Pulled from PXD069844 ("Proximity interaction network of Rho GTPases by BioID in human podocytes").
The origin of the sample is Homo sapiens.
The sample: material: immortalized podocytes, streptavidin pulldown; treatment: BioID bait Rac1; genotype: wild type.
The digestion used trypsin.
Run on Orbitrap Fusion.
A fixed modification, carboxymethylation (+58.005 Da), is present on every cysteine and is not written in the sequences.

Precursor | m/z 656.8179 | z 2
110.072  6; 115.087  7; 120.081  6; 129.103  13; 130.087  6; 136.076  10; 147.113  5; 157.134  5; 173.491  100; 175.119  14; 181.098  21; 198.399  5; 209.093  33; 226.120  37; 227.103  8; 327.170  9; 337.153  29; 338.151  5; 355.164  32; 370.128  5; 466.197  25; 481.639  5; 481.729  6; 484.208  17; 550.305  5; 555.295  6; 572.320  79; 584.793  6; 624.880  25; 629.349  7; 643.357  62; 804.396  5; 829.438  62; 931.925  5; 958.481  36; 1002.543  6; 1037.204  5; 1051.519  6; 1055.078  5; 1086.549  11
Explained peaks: 175.119: y1 | 572.320: y5 | 643.357: y6 | 829.438: y7 | 958.481: y8 | 1086.549: y9 | 227.103: b2 | 355.164: b3 | 484.208: b4 | 555.295: y5-NH3 | 209.093: b2-H2O | 337.153: b3-H2O | 466.197: b4-H2O | 327.170: a3 | 226.120: internal PQ
Potential peptides:
1. (fo)-TPQEWAPQTAR (prob. 85%)
Mods: formylation on the N-terminus | Molecular formula: C57H85N17O19 | Theoretical neutral mass: 1311.6208 Da | Error: +0.4 ppm | Intensity explained: 62% | Taxon: Homo sapiens